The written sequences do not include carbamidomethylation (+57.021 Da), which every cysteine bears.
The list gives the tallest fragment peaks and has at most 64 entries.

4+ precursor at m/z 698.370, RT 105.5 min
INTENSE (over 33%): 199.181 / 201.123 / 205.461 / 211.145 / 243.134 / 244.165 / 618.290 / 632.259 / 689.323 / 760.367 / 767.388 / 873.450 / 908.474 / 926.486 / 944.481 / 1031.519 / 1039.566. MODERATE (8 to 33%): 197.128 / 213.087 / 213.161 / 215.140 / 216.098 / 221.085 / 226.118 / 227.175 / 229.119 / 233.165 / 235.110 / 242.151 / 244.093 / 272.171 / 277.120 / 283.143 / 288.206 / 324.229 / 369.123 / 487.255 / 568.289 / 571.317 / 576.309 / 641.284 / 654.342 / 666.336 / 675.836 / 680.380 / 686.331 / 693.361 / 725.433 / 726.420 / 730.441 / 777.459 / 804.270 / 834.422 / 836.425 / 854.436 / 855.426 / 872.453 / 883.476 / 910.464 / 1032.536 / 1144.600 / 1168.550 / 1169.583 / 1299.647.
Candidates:
1) SGEKPLLGGSLMEYAILSAIAAMNEPK | 0.99
Formula: C123H204N30O39S2; Intensity explained: 51%; Bond coverage: 14 of 26; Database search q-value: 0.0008; Taxon: Homo sapiens; Order not shown by the fragments: S1-L7, G8-S10, M12-E13, Y14-A15, N24-E25, P26-K27
Labelled peaks: 760.367 -> y7 | 689.323 -> y6 | 1031.519 -> y10 | 201.123 -> int SL | 244.165 -> y2 | 926.486 -> b10 | 873.450 -> y8 | 767.388 -> b15²⁺ | 618.290 -> y5 | 908.474 -> b10-H2O | 211.145 -> int PL | 944.481 -> y9 | 1039.566 -> b11 | 199.181 -> int LL-CO | 1144.600 -> y11 | 725.433 -> b7 | 487.255 -> y4 | 227.175 -> int LL | 1299.647 -> b13 | 855.426 -> y8-H2O | 324.229 -> int PLL | 216.098 -> int NE-CO | 244.093 -> int NE

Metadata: Sample organism: Homo sapiens. Recorded for this sample: material: cells; extract: anti-Flag immunoprecipitation. The proteins underwent trypsin digestion. Fragmentation was carried out by HCD, with Q Exactive HF as the instrument.